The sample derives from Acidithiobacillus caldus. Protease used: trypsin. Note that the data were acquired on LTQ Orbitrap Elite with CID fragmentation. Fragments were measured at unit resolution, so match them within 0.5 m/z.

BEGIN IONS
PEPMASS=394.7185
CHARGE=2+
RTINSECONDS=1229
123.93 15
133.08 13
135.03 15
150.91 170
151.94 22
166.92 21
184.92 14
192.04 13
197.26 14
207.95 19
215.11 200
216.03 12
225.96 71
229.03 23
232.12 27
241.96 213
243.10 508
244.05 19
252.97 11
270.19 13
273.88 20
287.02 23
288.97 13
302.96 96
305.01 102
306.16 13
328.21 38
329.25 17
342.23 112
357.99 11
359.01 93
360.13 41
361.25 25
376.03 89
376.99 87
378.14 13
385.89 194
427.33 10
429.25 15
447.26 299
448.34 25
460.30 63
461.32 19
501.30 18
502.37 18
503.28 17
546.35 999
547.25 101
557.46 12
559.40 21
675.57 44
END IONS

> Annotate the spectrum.
y2 232.12, y4 447.26, y5 546.35, y5^2+ 273.88, y6 675.57, b2 243.10, b3 342.23, a2 or y2-NH3 215.11, prec-H2O^2+ 385.89, y4 isotope 448.34, y5 isotope 547.25

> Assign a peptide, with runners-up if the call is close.
LEVSQGR, confident, 99%

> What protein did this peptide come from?
Elongation factor Ts (tsf, A0A1E7YJL2), residues 141 to 147.